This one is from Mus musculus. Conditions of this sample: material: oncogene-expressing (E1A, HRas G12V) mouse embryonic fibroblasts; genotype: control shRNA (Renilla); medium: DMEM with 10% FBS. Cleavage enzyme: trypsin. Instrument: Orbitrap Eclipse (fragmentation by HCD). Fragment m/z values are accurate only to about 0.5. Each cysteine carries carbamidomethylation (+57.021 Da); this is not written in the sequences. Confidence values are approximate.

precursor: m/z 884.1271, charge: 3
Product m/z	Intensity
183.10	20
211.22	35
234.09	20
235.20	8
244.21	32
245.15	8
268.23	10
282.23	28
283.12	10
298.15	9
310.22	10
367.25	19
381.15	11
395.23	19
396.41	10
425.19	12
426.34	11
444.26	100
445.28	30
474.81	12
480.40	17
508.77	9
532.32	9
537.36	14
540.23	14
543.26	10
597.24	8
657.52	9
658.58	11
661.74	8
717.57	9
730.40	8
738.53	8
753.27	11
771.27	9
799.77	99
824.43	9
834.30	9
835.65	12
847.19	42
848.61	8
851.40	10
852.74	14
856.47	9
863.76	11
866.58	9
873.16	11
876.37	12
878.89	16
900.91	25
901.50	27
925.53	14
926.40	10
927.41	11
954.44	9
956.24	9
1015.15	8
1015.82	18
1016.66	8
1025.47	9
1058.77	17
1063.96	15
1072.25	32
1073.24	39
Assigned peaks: y2 at 244.21, y3 at 381.15, y4 at 537.36, y7 at 824.43, y8 at 925.53, y11(3+) at 444.26, y17(2+) at 1015.15, y18(2+) at 1072.25, b2 at 211.22, b3 at 282.23, b11(2+) at 597.24, b13(2+) at 717.57, b15(2+) at 863.76, a5 at 480.40, y8 13C at 926.40
Proposed peptides:
1. IPALLNTQPMLQLEYTATDRHPQ, confident, 99%
Modifications: none | Chemical formula: C117H188N32O36S | Precursor error: +0.4 ppm | Share of listed intensity explained: 31% | Cleavages seen: 12 of 22 | Taxon: Mus musculus